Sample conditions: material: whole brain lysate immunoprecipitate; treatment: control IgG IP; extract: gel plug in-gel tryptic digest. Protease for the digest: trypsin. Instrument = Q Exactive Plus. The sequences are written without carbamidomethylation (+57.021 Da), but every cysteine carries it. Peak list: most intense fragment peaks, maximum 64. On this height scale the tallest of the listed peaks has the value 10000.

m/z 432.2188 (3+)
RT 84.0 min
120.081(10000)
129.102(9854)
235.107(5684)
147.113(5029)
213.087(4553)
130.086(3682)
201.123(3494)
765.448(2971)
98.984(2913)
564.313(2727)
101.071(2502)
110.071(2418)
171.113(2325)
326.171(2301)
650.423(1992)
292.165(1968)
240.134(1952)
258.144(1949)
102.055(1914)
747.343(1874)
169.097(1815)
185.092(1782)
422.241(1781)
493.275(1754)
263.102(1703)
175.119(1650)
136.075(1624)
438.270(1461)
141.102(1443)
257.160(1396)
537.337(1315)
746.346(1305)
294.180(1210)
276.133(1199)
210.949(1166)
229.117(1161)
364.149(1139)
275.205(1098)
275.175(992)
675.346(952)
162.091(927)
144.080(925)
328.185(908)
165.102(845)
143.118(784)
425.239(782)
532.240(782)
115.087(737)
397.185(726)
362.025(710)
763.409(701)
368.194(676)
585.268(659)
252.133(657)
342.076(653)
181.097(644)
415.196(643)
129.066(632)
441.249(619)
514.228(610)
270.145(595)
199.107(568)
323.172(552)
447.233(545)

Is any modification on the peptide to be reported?
No, none to report.

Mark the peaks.
y1	147.113
y2	275.175
y3	422.241
y4	493.275
y5	564.313
y7	763.409
b2	263.102
b3	364.149
b5	532.240
y1-18	129.102
y1-17	130.086
y2-18	257.160
y2-17	258.144
y6-17	675.346
b5-18	514.228
b6-18	585.268
a2	235.107
PAA internal	240.134
TPA-18 internal	252.133
TPA internal	270.145
PAAQ internal	368.194
immonium Q	101.071
immonium F	120.081

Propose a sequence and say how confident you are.
DFTPAAQAAFQK
Reliability: high

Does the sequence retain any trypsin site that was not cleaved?
None were missed.

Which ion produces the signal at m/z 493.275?
m/z 493.275 is due to y4, that is, the last 4 residues (AFQK), charge 1+.